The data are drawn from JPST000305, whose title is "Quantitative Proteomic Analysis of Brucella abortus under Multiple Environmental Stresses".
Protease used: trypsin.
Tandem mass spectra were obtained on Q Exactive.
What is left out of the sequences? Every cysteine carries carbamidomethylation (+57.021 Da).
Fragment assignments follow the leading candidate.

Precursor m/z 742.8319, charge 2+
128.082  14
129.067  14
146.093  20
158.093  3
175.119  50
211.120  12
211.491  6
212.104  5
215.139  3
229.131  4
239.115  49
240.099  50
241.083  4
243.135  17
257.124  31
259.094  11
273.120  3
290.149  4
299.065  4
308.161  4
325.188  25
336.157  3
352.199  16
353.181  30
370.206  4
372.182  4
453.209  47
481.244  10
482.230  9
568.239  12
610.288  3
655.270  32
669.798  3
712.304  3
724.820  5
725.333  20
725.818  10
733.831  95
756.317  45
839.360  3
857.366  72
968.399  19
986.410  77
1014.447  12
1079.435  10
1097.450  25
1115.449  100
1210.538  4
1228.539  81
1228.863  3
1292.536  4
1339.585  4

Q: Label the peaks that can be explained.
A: 175.12 -> y1; 290.15 -> y2; 453.21 -> y3; 568.24 -> y4; 655.27 -> y5; 756.32 -> y6; 857.37 -> y7; 986.41 -> y8; 1115.45 -> y9; 1228.54 -> y10; 257.12 -> b2; 370.21 -> b3; 158.09 -> y1-NH3; 273.12 -> y2-NH3; 839.36 -> y7-H2O; 968.40 -> y8-H2O; 1097.45 -> y9-H2O; 1210.54 -> y10-H2O; 1339.59 -> y11-NH3; 669.80 -> y11-H2O++; 239.12 -> b2-H2O; 240.10 -> b2-NH3; 352.20 -> b3-H2O; 353.18 -> b3-NH3; 481.24 -> b4-H2O; 482.23 -> b4-NH3; 610.29 -> b5-H2O; 1014.45 -> b9-H2O; 1292.54 -> b11-H2O; 229.13 -> a2; 733.83 -> prec-H2O++; 215.14 -> int. IE-CO; 241.08 -> int. EE-H2O; 243.14 -> int. IE; 259.09 -> int. EE

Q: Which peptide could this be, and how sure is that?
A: QQIEETTSDYDR [99%]

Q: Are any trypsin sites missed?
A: Missed sites: 0.

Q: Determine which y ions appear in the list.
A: y1, y2, y3, y4, y5, y6, y7, y8, y9 and y10.

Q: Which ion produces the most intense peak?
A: At m/z 1115.449 the ion is y9, which denotes the last 9 residues (EETTSDYDR), charge 1+.